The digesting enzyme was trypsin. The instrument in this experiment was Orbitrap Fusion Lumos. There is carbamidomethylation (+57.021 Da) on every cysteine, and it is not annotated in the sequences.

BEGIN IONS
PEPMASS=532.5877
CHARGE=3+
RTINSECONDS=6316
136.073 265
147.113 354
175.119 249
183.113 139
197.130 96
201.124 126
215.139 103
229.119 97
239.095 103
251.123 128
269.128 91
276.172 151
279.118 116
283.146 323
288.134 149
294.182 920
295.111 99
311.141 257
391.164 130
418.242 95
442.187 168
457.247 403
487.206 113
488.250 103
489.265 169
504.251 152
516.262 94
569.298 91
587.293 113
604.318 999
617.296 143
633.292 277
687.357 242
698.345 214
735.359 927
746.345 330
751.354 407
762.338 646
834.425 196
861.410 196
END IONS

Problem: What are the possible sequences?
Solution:
* KM[Oxidation]DLEEVMFYFK, probability 99%

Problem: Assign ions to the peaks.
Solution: 604.318 = y4, 735.359 = y5, 294.182 = y2, 762.338 = b6, 457.247 = y3, 147.113 = y1, 283.146 = internal FY-CO, 633.292 = b5, 136.073 = imm(Y), 311.141 = internal FY, 834.425 = y6, 861.410 = b7, 504.251 = b4, 276.172 = y2-H2O, 391.164 = b3, 251.123 = internal MF-CO, 201.124 = internal DL-CO, 279.118 = internal MF, 487.206 = internal DLEE, 587.293 = y4-NH3, 229.119 = internal DL, 569.298 = b5-CH4SO

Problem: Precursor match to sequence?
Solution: That is an error of +0.1 ppm, since the calculated m/z is 532.5877.

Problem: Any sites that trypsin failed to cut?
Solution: It contains 1, located after K1.